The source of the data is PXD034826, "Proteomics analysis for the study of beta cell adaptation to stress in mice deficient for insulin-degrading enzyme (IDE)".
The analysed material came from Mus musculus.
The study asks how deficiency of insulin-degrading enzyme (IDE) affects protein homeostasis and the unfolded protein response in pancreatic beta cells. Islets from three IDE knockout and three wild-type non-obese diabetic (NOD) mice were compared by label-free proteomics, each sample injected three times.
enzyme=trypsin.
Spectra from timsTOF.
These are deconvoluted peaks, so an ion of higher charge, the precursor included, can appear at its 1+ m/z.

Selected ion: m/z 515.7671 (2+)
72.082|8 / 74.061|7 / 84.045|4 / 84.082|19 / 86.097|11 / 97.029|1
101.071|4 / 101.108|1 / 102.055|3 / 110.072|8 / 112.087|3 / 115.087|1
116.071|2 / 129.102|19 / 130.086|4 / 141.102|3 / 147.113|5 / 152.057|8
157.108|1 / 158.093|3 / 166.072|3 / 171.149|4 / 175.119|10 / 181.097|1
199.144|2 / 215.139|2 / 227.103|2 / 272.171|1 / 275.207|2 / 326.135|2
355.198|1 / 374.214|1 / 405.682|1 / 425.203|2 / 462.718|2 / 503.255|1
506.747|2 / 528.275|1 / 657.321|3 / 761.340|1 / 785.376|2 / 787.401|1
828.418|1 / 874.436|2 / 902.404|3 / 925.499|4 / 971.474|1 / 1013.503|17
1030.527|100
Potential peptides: {"RLEEEQAR": 0.90}
Mods: none | Chemical formula: C41H71N15O16 | Theoretical neutral mass: 1029.5203 Da | Mass error: -0.7 ppm | Intensity explained: 51% | Cleavages seen: 5 of 7 | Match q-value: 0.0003 | From protein: Ensconsin (Map7, O88735) | Observed mass: 1029.520 Da | Order not fixed by the main ion series: R1-L2
Assignments: 84.045 (imm(E-H2O)), 86.097 (imm(L/I)), 101.071 (imm(Q)), 102.055 (imm(E)), 112.087 (imm(R-NH3)), 157.108 (y1-H2O+), 158.093 (y1-NH3+), 175.119 (y1+), 374.214 (y3+), 503.255 (y4+), 528.275 (b4+), 657.321 (b5+), 761.340 (y6+), 785.376 (b6+), 1030.527 (p+)